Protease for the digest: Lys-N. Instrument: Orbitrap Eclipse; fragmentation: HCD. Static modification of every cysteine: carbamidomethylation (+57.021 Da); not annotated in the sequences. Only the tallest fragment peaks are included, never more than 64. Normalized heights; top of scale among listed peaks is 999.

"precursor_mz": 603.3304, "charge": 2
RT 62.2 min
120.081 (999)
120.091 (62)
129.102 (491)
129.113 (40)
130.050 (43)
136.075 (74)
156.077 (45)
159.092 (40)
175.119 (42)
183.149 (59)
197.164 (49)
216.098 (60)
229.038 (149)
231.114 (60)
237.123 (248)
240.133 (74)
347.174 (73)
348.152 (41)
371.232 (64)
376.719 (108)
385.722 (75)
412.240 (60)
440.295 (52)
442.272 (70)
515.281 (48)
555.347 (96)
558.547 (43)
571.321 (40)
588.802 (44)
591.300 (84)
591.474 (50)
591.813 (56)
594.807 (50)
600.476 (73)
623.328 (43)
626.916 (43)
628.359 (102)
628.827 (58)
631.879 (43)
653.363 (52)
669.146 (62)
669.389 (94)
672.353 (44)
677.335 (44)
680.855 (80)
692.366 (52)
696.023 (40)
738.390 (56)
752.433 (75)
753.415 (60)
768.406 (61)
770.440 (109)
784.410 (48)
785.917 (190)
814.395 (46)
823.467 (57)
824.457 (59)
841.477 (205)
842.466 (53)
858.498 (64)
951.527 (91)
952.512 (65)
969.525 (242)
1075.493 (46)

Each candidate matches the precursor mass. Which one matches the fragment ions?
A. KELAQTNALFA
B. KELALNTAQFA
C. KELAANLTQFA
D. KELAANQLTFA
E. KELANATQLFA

Answer: B

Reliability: very strong
Ion assignments: 120.081 [imm. F]; 216.098 [internal-NT]; 237.123 [y2]; 240.133 [b2-H2O]; 347.174 [y3-H2O]; 348.152 [y3-NH3]; 371.232 [b3]; 376.719 [b7-H2O 2+]; 385.722 [b7 2+]; 412.240 [b8-H2O 2+]; 442.272 [b4]; 555.347 [b5]; 594.807 [p-NH3 2+]; 669.389 [b6]; 752.433 [b7-H2O]; 753.415 [b7-NH3]; 770.440 [b7]; 823.467 [b8-H2O]; 824.457 [b8-NH3]; 841.477 [b8]; 951.527 [b9-H2O]; 952.512 [b9-NH3]; 969.525 [b9]